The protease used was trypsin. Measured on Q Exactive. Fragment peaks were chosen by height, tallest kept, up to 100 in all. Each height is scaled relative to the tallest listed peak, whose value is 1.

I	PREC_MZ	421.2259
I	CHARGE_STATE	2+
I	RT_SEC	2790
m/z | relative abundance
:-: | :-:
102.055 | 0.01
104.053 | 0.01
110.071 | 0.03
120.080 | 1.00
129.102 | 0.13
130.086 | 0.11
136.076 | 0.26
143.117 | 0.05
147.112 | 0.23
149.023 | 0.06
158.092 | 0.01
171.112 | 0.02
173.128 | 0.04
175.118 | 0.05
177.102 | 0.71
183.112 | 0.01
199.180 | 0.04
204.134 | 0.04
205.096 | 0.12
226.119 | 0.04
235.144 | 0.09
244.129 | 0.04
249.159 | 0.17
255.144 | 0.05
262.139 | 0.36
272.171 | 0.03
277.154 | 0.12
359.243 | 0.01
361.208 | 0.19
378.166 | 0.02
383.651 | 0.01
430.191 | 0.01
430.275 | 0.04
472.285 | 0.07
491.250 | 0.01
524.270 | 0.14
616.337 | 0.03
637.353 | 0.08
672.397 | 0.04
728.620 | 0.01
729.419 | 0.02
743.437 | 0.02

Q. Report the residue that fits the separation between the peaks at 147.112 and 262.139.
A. They sit 115.027 apart, and that matches aspartate (D) (residue mass 115.027).

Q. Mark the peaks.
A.
- 120.080: Imm-F
- 129.102: y1-H2O
- 130.086: y1-NH3
- 136.076: Imm-Y
- 147.112: y1
- 177.102: a2
- 205.096: b2
- 244.129: y2-H2O
- 249.159: int. LY-CO
- 262.139: y2
- 277.154: int. LY
- 361.208: y3
- 378.166: int. YVD
- 491.250: int. LYVD
- 524.270: y4
- 637.353: y5

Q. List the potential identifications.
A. GFLYVDK
Est. probability: 0.99

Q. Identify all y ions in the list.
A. y1, y2, y3, y4 and y5.

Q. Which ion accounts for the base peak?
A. m/z 120.080 is Imm-F: the immonium ion of phenylalanine.

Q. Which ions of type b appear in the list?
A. b2.